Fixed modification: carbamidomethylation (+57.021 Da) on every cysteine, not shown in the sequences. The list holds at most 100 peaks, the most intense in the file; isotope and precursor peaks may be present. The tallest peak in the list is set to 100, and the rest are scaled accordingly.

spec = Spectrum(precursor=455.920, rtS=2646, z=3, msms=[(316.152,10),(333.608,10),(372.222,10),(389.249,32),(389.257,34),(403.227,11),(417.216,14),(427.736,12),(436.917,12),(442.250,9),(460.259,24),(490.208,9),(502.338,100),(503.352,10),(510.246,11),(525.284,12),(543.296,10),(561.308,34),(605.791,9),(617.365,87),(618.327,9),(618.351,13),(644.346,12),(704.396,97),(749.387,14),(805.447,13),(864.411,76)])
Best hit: KVMTTTSDLITR [99%]
Calculated monoisotopic mass: 1364.7334 Da | Bond coverage: 6 of 11 | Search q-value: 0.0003 | Neutral mass: 1364.738 Da
Peak labels:
  316.152 int. SDL
  372.222 y(3)-NH3
  389.249 y(3)
  403.227 y(7)++
  442.250 b(4)-H2O
  460.259 b(4)
  502.338 y(4)
  543.296 b(5)-H2O
  561.308 b(5)
  617.365 y(5)
  644.346 b(6)-H2O
  704.396 y(6)
  749.387 b(7)
  805.447 y(7)
  864.411 b(8)

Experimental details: Enzyme used for proteolysis: trypsin. The instrument was timsTOF HT.